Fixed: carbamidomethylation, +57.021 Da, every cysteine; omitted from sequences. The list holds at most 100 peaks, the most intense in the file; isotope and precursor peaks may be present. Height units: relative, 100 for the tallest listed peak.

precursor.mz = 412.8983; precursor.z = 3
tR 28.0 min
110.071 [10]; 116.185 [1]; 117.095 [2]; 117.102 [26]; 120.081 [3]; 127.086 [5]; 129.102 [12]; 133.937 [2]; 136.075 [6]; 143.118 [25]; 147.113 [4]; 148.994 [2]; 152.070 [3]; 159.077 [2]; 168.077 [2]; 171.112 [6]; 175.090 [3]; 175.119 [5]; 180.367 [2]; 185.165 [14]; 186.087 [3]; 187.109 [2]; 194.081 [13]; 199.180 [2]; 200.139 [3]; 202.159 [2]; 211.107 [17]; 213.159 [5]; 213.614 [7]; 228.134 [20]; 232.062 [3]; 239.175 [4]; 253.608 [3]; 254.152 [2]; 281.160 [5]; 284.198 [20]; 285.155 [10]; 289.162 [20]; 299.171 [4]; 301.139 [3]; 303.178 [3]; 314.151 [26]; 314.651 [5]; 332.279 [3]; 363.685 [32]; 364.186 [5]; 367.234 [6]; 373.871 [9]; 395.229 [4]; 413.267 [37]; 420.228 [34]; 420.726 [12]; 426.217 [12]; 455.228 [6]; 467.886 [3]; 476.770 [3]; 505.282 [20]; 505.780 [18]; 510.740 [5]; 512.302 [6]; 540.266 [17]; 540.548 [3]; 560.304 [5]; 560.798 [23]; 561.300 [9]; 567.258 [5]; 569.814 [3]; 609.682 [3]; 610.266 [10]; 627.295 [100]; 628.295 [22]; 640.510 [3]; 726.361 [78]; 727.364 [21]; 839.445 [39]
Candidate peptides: {"VQGIIVSNHGGR": 0.99}
PTMs: none; Precursor mass error: -0.3 ppm; Protein match: 2-Hydroxyacid oxidase 2 (HAO2, Q9NYQ3); Protein positions: 238-249; Observed mass: 1235.673 Da; Order taken from the database: V1-Q2
Matched peaks: 110.071 Imm-H, 143.118 internal GI-28, 171.112 internal GI, 175.119 y1, 185.165 internal IV-28, 186.087 internal QG, 187.109 internal VS, 200.139 a2, 211.107 b2-17, 213.159 internal IV, 213.614 y4(2+), 228.134 b2, 284.198 internal GII, 285.155 b3, 289.162 y3, 299.171 internal QGI, 314.151 y6(2+), 314.651 y6(2+) iso1, 363.685 y7(2+), 364.186 y7(2+) iso1, 420.228 y8(2+), 420.726 y8(2+) iso1, 426.217 y4, 476.770 y9(2+), 505.282 y10(2+), 505.780 y10(2+) iso1, 540.266 y5, 560.304 y11-18(2+), 560.798 y11-17(2+), 561.300 y11-17(2+) iso1, 610.266 y6-17, 627.295 y6, 628.295 y6 iso1, 726.361 y7, 727.364 y7 iso1, 839.445 y8

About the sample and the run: Sample species: Homo sapiens. Fragmentation type: HCD.